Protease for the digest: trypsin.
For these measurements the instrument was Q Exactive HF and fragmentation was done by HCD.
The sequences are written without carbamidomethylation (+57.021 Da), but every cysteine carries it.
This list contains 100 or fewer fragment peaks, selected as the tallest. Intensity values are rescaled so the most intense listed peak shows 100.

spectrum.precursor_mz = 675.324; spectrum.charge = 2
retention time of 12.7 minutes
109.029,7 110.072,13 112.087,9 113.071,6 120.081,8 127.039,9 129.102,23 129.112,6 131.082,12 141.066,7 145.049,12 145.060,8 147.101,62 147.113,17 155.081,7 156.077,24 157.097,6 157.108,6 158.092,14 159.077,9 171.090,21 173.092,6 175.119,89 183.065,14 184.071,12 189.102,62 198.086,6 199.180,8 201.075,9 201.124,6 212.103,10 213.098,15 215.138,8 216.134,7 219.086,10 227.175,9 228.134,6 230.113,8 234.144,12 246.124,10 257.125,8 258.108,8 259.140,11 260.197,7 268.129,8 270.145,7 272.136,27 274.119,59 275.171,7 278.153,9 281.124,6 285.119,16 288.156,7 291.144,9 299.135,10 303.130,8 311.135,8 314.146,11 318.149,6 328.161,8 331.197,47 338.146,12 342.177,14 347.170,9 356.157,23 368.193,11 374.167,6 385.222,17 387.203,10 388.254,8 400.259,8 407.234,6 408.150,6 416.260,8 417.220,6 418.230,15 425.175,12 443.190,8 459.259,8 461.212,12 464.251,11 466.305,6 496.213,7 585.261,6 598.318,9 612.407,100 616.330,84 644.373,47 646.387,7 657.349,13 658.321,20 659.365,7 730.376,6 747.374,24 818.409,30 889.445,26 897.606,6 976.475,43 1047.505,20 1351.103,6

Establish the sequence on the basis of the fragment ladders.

The precursor sits at m/z 675.324 with charge 2+, so the neutral mass is 1348.633 Da.

From the C-terminus, the y series, with water plus one proton (19.018) as its origin:
y1 147.113: +128.095 = K
y2 234.144: +87.031 = S
y3 331.197: +97.053 = P
y4 418.230: +87.033 = S
y6 616.330: +198.100 = maybe P + T; order not shown
y7 747.374: +131.044 = M
y8 818.409: +71.035 = A
y9 889.445: +71.036 = A
y10 976.475: +87.030 = S
y11 1047.505: +71.030 = A
Whole peptide (MH+) minus the last y ion: 302.14 = an unassigned stretch

b series, read from the N-terminus, beginning at a proton (1.007):
b2 145.060: +144.053 = maybe G + S; order not shown
b4 303.130: +158.070 = maybe A + S, or G + T; order not shown
b5 374.167: +71.037 = A

Result: (144.053 Da)(158.070 Da)ASAAM(198.100 Da)SPSK, incomplete where a mass is shown.

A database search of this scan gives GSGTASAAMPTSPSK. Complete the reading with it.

GS weighs 144.053, for the gap of 144.053.
GT weighs 158.069, for the gap of 158.070.
PT weighs 198.100, for the gap of 198.100.
The whole peptide comes to 1348.629 Da, against 1348.633 measured.

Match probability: 99%
Peak identities: y6 = 616.33, y3 = 331.20, y10 = 976.48, y8 = 818.41, y9 = 889.45, y7 = 747.37, b5-H2O = 356.16, y1-H2O = 129.10, y11 = 1047.51, y1 = 147.11, b4-H2O = 285.12, y4 = 418.23, b3-H2O = 184.07, y2 = 234.14, internal GTA-H2O = 212.10, y6-H2O = 598.32, b2 = 145.06, internal GTA = 230.11, b4 = 303.13, b6-H2O = 443.19, y2-H2O = 216.13, b5 = 374.17, b8-H2O = 585.26